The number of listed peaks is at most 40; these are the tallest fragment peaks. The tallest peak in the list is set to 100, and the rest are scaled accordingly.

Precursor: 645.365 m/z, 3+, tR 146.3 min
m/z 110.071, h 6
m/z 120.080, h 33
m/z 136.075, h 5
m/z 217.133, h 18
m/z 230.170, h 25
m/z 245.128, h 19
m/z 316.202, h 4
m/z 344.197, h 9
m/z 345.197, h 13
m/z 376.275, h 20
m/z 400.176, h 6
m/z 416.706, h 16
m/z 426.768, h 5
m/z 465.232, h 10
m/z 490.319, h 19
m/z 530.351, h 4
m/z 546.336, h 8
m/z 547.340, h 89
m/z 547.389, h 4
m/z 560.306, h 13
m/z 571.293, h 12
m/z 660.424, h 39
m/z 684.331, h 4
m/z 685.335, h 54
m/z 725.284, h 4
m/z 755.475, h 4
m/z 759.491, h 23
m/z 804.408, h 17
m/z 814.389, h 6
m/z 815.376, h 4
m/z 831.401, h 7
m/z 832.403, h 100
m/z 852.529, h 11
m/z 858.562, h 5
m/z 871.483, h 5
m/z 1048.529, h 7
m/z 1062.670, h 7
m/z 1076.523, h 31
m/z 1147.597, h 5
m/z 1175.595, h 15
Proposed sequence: [TMT6plex]-DPENFPFVVLGNK[TMT6plex]
Confidence: confident
Other contenders: none
Mods: a TMT 6/10/11-plex tag on the N-terminus and a TMT 6/10/11-plex tag on K13
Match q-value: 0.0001
Taxon: Felis catus
Residues whose order the peaks leave open: P2-E3, P6-F7
Assignments:
| m/z | ion |
|---|---|
| 120.080 | imm F |
| 217.133 | internal-FP-28 |
| 230.170 | cleaved tag |
| 245.128 | internal-FP |
| 344.197 | internal-PFV |
| 345.197 | b1 |
| 376.275 | y1 |
| 490.319 | y2 |
| 547.340 | y3 |
| 571.293 | b3 |
| 660.424 | y4 |
| 685.335 | b4 |
| 759.491 | y5 |
| 804.408 | a5 |
| 814.389 | b5-18 |
| 815.376 | b5-17 |
| 832.403 | b5 |
| 858.562 | y6 |
| 1048.529 | a7 |
| 1076.523 | b7 |
| 1147.597 | a8 |
| 1175.595 | b8 |

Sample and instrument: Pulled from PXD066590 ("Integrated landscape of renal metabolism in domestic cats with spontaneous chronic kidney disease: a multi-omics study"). The sample was prepared from Felis catus. Digestion protease: trypsin. Acquisition instrument: Orbitrap Fusion Lumos.